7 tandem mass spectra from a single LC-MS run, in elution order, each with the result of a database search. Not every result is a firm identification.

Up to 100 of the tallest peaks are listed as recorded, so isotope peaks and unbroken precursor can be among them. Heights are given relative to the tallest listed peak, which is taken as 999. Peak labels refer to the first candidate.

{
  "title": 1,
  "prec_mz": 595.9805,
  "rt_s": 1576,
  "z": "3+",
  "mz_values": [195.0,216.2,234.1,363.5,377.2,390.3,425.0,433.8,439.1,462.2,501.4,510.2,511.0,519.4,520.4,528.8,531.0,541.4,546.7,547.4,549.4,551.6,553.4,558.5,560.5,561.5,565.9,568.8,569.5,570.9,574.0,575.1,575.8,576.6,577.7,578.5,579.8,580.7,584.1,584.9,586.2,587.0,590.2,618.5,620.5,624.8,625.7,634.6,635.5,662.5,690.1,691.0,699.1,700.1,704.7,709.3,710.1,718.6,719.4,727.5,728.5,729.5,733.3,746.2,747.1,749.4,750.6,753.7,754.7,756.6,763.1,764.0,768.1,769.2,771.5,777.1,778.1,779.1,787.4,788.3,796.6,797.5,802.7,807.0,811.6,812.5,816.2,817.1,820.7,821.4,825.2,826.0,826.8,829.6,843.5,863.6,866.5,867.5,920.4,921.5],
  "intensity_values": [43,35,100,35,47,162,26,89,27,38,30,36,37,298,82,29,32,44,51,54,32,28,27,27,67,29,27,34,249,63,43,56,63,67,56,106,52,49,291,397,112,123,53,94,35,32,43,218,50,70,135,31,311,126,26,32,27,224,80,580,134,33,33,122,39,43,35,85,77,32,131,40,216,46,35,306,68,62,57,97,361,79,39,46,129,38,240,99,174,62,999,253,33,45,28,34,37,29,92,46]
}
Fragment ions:
234.1,y2
390.3,y4
618.5,y6
749.4,y7
920.4,y9
746.2,y14 2+
796.6,y15 2+
825.2,y16 2+
195.0,b2
553.4,b5
866.5,b8
433.8,b8 2+
584.9,b11 2+
634.6,b12 2+
699.1,b13 2+
727.5,b14 2+
777.1,b15 2+
820.7,b16 2+
690.1,b13-H2O 2+
768.1,b15-H2O 2+
811.6,b16-H2O 2+
519.4,y5 or b10 2+
921.5,y9 iso1
Candidate sequences: {"HGTTRSLLGNMVEGVSK": "99%"}
Source protein: Large ribosomal subunit protein uL6 (rplF, P46898); Precursor neutral mass: 1784.920 Da; Order not fixed by the main ion series: T4-R5, S6-L8, G9-N10

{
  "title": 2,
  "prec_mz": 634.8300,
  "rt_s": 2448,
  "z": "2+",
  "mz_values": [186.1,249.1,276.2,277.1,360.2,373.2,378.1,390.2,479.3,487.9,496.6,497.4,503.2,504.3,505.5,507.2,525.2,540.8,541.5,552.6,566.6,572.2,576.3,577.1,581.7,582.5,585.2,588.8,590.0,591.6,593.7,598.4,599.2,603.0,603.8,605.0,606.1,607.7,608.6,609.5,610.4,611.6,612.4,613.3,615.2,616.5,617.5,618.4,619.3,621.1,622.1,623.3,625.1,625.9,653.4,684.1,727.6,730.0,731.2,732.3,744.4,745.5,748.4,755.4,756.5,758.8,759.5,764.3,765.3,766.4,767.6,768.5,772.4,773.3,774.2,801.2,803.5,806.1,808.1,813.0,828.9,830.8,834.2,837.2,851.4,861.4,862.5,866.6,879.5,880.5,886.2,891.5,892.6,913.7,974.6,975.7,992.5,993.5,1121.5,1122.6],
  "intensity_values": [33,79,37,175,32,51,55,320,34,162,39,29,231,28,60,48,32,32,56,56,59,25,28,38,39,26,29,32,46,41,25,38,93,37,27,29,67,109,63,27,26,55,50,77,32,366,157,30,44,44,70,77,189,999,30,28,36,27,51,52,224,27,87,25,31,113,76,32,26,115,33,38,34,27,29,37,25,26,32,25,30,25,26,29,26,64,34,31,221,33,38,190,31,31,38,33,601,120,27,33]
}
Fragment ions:
276.2,y2
390.2,y3
503.2,y4
616.5,y5
744.4,y6
891.5,y7
992.5,y8
1121.5,y9
277.1,b2
378.1,b3
525.2,b4
653.4,b5
766.4,b6
879.5,b7
993.5,b8
1122.6,b9
598.4,y5-H2O
974.6,y8-H2O
487.9,y8-H2O 2+
360.2,b3-H2O
507.2,b4-H2O
748.4,b6-H2O
249.1,a2
625.9,p-H2O 2+
504.3,y4 iso1
617.5,y5 iso1
745.5,y6 iso1
767.6,b6 iso1
880.5,b7 iso1
892.6,y7 iso1
Candidate sequences: {"FETFQILNEK": "99%"}
Source protein: Pyruvate dehydrogenase E1 component subunit alpha (pdhA, P21881); Precursor neutral mass: 1267.645 Da; Order not fixed by the main ion series: none

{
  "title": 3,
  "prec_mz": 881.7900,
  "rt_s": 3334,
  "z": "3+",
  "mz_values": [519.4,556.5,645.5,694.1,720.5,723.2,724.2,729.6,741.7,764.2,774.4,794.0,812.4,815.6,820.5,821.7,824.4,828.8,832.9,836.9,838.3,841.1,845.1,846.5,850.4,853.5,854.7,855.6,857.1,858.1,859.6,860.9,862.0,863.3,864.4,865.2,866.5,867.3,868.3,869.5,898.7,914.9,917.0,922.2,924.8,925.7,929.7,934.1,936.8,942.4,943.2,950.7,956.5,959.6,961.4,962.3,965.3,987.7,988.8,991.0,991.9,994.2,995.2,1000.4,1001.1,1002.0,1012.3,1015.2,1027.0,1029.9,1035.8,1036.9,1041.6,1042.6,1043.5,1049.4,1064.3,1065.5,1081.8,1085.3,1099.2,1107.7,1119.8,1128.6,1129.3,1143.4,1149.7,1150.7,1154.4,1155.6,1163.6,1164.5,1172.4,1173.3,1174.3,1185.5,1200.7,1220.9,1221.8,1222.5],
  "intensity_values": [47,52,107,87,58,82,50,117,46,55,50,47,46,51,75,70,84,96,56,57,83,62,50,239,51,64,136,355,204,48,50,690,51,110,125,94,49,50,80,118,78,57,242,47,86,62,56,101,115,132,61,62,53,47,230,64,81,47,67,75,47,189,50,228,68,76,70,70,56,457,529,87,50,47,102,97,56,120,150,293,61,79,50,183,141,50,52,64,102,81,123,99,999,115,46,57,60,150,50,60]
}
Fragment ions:
645.5,y7
694.1,y14 2+
729.6,y15 2+
942.4,y19 2+
1035.8,y21 2+
1085.3,y22 2+
1128.6,y23 2+
1172.4,y24 2+
828.8,b17 2+
864.4,b18 2+
1043.5,b22 2+
1220.9,b26 2+
1000.4,y20 2+ or b21 2+
Candidate sequences: {"SGGVSSVADLEALARNEADGVSGAIIGK": "99%"}
Source protein: 1-(5-phosphoribosyl)-5-[(5-phosphoribosylamino)methylideneamino] imidazole-4-carboxamide isomerase (hisA, O35006); Precursor neutral mass: 2642.348 Da; Order not fixed by the main ion series: S1-V4, A8-D9, L10-L13, R15-E17, D19-V21, G23-I26, G27-K28

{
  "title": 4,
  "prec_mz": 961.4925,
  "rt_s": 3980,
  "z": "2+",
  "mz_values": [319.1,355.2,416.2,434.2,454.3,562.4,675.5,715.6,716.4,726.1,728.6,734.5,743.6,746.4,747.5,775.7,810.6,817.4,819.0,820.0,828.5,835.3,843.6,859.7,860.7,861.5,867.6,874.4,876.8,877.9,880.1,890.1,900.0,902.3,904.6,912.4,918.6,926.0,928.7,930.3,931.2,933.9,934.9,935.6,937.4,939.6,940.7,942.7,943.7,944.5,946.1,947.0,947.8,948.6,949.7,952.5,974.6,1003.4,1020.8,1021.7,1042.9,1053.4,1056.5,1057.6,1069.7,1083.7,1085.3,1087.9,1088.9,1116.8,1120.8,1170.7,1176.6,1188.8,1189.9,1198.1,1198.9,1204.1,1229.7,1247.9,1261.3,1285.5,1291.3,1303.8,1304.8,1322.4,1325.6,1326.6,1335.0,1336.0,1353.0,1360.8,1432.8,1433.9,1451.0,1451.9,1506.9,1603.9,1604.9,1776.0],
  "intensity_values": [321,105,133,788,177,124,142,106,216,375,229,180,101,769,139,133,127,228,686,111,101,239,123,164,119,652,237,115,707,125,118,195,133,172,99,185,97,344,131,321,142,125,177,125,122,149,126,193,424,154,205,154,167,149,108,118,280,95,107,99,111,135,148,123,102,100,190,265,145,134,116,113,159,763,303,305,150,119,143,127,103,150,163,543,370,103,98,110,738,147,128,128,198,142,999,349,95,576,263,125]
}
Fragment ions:
319.1,y3
434.2,y4
562.4,y5
675.5,y6
746.4,y7
861.5,y8
974.6,y9
1087.9,y10
1188.8,y11
1303.8,y12
1451.0,y13
726.1,y13 2+
775.7,y14 2+
819.0,y15 2+
876.8,y16 2+
926.0,y17 2+
734.5,b7
835.3,b8
1176.6,b11
1247.9,b12
1360.8,b13
1603.9,b15
1776.0,b17
416.2,y4-H2O
843.6,y8-H2O
1069.7,y10-H2O
1170.7,y11-H2O
355.2,b4-H2O
454.3,b5-H2O
716.4,b7-H2O
817.4,b8-H2O
1229.7,b12-H2O
952.5,p-H2O 2+
747.5,y7 iso1
1088.9,y10 iso1
1189.9,y11 iso1
1304.8,y12 iso1
1451.9,y13 iso1
1604.9,b15 iso1
Candidate sequences: {"AVDSVFDTILDALKN[+0.9840]GDK": "98%"}
Source protein: DNA-binding protein HU 1 (hbs, P08821); Precursor neutral mass: 1920.970 Da; Order not fixed by the main ion series: G16-D17

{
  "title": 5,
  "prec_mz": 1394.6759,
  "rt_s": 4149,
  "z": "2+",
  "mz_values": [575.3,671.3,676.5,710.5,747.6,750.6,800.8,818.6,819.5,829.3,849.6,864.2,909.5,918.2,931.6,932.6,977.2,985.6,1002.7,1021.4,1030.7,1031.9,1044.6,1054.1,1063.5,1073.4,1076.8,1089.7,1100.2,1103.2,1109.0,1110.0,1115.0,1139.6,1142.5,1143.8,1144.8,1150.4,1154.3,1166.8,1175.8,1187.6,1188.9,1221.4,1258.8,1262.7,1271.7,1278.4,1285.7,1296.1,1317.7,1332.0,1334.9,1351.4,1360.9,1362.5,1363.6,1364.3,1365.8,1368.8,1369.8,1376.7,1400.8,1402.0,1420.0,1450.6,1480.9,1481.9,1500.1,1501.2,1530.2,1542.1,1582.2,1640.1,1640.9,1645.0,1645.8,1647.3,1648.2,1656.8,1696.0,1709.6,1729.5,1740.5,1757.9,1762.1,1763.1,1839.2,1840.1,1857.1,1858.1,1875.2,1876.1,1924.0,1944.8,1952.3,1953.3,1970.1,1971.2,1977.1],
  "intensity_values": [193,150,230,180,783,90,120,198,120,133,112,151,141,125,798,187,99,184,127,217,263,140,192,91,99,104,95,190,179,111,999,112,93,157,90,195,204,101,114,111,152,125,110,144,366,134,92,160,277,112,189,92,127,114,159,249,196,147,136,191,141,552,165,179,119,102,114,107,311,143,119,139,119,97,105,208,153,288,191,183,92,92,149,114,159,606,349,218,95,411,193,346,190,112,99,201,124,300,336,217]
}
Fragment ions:
575.3,y5
676.5,y6
747.6,y7
818.6,y8
931.6,y9
1030.7,y10
1143.8,y11
1258.8,y12
1500.1,y14
750.6,y14 2+
1762.1,y16
1875.2,y17
1109.0,y20 2+
1645.0,b14
1757.9,b15
1857.1,b16
1970.1,b17
819.5,y8 iso1
932.6,y9 iso1
1501.2,y14 iso1
1763.1,y16 iso1
1876.1,y17 iso1
1971.2,b17 iso1
Candidate sequences: {"EEVVDPEDIDM[+15.9949]LQDLVLAATN[+0.9840]EALK as its M+1 isotope": "80%"}
Precursor neutral mass: 2787.337 Da (M+1 peak)

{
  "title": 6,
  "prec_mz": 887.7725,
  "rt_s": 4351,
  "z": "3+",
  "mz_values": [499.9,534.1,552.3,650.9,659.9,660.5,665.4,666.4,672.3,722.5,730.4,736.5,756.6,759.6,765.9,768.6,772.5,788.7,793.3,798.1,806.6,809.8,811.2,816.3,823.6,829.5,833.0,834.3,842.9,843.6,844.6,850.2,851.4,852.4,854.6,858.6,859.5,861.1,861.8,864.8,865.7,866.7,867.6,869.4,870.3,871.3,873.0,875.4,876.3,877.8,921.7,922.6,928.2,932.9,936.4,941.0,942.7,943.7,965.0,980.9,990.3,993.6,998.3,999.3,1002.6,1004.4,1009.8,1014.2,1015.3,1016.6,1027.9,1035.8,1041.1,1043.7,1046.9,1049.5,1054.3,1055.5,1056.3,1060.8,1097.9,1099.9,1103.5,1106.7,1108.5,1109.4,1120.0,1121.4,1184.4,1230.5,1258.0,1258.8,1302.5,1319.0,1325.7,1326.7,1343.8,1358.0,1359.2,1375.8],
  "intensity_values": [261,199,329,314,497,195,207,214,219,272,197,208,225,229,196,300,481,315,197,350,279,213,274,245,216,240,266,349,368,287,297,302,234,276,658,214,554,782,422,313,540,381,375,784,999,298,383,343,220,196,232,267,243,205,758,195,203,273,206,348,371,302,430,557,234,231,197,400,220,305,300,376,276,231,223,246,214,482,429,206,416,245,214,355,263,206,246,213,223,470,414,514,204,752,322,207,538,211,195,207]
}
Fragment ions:
552.3,y4
665.4,y5
736.5,y6
865.7,y7
936.4,y8
1049.5,y9
1319.0,y12
659.9,y12 2+
823.6,y15 2+
1016.6,b8
1343.8,b11
756.6,b13 2+
999.3,b18 2+
1055.5,b19 2+
829.5,b6-NH3
866.7,y7 iso1
Candidate sequences: {"[+57.0215]-EERMENGIVDLPATLAEALEEFK": "25%", "EERME[+57.0215]NGIVDLPATLAEALEEFK": "10%", "EE[+57.0215]RMENGIVDLPATLAEALEEFK": "10%", "E[+57.0215]ERMENGIVDLPATLAEALEEFK": "10%"}
Positional isomers that this scan does not fully resolve.
Precursor neutral mass: 2660.296 Da

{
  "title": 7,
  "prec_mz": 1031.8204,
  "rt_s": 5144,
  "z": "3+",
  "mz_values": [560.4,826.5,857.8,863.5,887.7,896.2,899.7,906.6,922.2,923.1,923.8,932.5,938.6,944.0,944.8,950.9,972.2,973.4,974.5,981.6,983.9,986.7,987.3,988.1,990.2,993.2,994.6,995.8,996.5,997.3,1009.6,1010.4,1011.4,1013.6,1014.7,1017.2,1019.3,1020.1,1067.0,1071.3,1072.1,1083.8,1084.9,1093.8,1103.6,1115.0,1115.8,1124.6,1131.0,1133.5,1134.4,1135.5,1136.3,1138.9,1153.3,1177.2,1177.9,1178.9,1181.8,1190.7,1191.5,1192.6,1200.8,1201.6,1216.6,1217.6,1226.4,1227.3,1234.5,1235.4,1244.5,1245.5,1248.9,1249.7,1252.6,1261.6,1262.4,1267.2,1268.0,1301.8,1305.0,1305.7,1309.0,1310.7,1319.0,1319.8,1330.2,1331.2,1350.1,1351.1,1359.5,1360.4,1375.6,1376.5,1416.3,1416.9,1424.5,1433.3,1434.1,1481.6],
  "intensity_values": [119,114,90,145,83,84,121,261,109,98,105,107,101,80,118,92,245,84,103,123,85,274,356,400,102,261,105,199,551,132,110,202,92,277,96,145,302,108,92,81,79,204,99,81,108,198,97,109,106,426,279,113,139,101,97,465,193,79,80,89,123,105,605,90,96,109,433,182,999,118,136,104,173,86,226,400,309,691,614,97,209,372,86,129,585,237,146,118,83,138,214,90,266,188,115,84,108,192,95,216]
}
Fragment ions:
863.5,y8
1191.5,y11
1019.3,y19 2+
1083.8,y20 2+
1133.5,y21 2+
1190.7,y22 2+
1226.4,y23 2+
1261.6,y24 2+
1319.0,y25 2+
1375.6,y26 2+
1433.3,y27 2+
1481.6,y28 2+
1416.3,b27 2+
1192.6,y11 iso1
Candidate sequences: {"MPDLN[+0.9840]AADVEAAMRMVEGTARSMGIVIED": "50%"}
Precursor neutral mass: 3092.439 Da

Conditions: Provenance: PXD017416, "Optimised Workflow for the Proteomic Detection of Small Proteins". The sample analysed here came from Bacillus subtilis subsp. subtilis str. 168. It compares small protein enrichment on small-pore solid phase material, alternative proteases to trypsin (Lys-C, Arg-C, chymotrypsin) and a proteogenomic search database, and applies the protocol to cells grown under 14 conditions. Digest: trypsin. MS2 fragmentation method: CID. Fragment masses are of low resolution, good to about 0.5 m/z.